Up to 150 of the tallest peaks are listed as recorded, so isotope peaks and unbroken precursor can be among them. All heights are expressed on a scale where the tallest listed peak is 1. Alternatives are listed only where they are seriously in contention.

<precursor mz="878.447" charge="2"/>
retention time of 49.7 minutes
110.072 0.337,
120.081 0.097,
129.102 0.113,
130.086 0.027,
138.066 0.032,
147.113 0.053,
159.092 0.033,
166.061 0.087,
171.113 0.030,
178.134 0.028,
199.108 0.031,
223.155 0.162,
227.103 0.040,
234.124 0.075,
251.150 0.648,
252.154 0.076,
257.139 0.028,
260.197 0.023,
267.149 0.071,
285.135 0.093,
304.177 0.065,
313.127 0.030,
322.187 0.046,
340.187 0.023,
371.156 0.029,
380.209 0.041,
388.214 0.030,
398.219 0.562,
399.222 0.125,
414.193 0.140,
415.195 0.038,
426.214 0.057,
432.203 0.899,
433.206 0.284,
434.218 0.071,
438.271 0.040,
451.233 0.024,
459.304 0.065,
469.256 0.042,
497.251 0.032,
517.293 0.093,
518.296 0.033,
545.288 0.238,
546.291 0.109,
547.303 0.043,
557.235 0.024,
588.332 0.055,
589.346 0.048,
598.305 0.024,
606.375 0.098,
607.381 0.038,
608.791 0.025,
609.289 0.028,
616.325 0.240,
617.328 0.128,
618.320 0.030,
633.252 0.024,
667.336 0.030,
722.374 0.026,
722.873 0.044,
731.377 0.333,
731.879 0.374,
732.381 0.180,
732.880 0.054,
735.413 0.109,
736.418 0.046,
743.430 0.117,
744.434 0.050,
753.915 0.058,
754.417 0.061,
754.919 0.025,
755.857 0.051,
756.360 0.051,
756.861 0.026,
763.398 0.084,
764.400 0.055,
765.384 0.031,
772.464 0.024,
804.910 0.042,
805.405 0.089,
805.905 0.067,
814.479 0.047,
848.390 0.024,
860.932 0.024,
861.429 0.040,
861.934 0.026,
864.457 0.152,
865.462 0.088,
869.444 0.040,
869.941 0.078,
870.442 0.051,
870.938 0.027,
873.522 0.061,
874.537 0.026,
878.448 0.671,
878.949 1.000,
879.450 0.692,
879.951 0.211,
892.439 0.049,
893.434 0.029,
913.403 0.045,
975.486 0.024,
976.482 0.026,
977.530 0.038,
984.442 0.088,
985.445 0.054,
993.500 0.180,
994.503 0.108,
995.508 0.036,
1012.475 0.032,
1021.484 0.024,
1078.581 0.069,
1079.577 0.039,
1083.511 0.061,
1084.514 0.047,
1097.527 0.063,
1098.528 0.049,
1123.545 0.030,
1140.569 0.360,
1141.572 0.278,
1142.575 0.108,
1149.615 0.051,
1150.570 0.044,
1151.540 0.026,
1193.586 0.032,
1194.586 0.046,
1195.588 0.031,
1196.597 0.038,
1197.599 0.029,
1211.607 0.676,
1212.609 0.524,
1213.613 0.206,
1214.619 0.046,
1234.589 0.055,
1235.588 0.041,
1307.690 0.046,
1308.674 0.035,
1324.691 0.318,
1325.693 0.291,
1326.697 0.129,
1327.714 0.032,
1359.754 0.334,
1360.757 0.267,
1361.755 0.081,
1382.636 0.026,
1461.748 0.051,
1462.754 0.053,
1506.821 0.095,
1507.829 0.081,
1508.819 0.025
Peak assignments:
* 147.11 = y1 +K
* 459.30 = y4 +GRV
* 606.38 = y5 +F
* 735.41 = y6 +E
* 864.46 = y7 +E
* 993.50 = y8 +E
* 497.25 = y8++
* 1140.57 = y9 +F
* 1211.61 = y10 +A
* 1324.69 = y11 +L
* 1461.75 = y12 +H
* 731.38 = y12++
* 804.91 = y13++ +F
* 432.20 = b3 +FFH
* 545.29 = b4 +L
* 616.33 = b5 +A
* 763.40 = b6 +F
* 892.44 = b7 +E
* 1021.48 = b8 +E
* 755.86 = b12++
* 129.10 = y1-H2O
* 130.09 = y1-NH3
* 589.35 = y5-NH3
* 975.49 = y8-H2O
* 976.48 = y8-NH3
* 1123.55 = y9-NH3
* 1193.59 = y10-H2O
* 1194.59 = y10-NH3
* 722.37 = y12-H2O++
* 414.19 = b3-H2O
* 267.15 = a2
* 517.29 = a4
* 588.33 = a5
* 869.44 = prec-H2O++
* 869.94 = prec-NH3++
* 878.45 = prec++
* 223.16 = internal-HL-CO
* 251.15 = internal-HL
* 257.14 = internal-FH-CO
* 285.14 = internal-FH
* 322.19 = internal-HLA
* 398.22 = internal-FHL
* 469.26 = internal-FHLA
* 110.07 = immonium H
* 120.08 = immonium F
* 252.15 = internal-HL 13C
* 399.22 = internal-FHL 13C
* 415.20 = b3-H2O 13C
* 433.21 = b3 13C
* 518.30 = a4 13C
* 546.29 = b4 13C
* 607.38 = y5 13C
* 617.33 = b5 13C
* 722.87 = y12-H2O++ 13C
* 731.88 = y12++ 13C
* 732.38 = y12++ 13C2
* 732.88 = y12++ 13C3
* 736.42 = y6 13C
* 756.36 = b12++ 13C
* 756.86 = b12++ 13C2
* 764.40 = b6 13C
* 865.46 = y7 13C
* 870.44 = prec-NH3++ 13C
* 870.94 = prec-NH3++ 13C2
* 878.95 = prec++ 13C
* 879.45 = prec++ 13C2
* 879.95 = prec++ 13C3
* 994.50 = y8 13C
* 995.51 = y8 13C2
* 1141.57 = y9 13C
* 1142.58 = y9 13C2
* 1195.59 = y10-NH3 13C
* 1196.60 = y10-NH3 13C2
* 1197.60 = y10-NH3 13C3
* 1212.61 = y10 13C
* 1213.61 = y10 13C2
* 1214.62 = y10 13C3
* 1325.69 = y11 13C
* 1326.70 = y11 13C2
* 1462.75 = y12 13C
Likeliest peptide: FFHLAFEEEFGRVK - 99%
PTMs: none
Formula: C85H118N20O21
Calculated monoisotopic mass: 1754.8780 Da
Backbone bonds with an ion: 12 of 13
Source protein: Eukaryotic translation initiation factor 3 subunit I (EIF3I, Q13347)
Residues: 269-282
Measured neutral mass: 1754.879 Da
Residues the ladder does not order: G11-R12

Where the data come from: The sample material stems from Homo sapiens. Digest: trypsin. The technique used to fragment the peptides was HCD.